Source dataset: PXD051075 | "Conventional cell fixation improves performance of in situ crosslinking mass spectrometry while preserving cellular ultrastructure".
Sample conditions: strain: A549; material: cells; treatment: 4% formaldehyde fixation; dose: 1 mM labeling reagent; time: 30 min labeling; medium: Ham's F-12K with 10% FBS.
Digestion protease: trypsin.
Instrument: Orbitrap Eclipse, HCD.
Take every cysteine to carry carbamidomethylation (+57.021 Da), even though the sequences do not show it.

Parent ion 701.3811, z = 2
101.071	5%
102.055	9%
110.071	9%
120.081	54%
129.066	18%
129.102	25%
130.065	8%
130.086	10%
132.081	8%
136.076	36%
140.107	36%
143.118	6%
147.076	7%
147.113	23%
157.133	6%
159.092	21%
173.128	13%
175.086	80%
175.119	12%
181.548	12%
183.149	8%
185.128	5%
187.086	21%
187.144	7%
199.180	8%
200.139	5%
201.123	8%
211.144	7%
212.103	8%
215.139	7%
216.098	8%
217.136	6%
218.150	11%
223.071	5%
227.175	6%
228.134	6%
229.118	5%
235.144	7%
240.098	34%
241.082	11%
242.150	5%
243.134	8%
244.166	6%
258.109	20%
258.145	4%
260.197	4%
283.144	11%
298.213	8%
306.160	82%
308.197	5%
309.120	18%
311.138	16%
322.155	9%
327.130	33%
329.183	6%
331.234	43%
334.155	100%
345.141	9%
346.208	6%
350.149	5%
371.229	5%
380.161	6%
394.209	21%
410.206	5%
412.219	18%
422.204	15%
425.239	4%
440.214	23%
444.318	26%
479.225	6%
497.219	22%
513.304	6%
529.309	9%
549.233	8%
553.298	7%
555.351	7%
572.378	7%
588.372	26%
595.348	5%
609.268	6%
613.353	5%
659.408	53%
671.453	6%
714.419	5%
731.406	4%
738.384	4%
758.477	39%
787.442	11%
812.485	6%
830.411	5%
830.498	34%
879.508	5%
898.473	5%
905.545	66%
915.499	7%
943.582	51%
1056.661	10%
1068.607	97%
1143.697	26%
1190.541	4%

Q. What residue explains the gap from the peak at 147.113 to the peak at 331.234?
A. Difference 184.121, in line with lysine (K) with propionylation (residue mass 184.121).

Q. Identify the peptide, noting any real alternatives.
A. FWYFVSQLK(+56.03)K, probable, 90%

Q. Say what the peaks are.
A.
147.113  y1+
331.234  y2+
444.318  y3+
572.378  y4+
659.408  y5+
758.477  y6+
905.545  y7+
1068.607  y8+
334.155  b2+
497.219  b3+
129.102  y1-H2O+
130.086  y1-NH3+
555.351  y4-NH3+
371.229  y6-NH3++
306.160  a2+
216.098  int. SQ
242.150  int. QL
283.144  int. YF-CO
298.213  int. LK(+56.03)
311.138  int. YF
322.155  int. WY-CO
329.183  int. SQL
350.149  int. WY
410.206  int. YFV
513.304  int. SQLK(+56.03)
101.071  imm. Q
120.081  imm. F
136.076  imm. Y
159.092  imm. W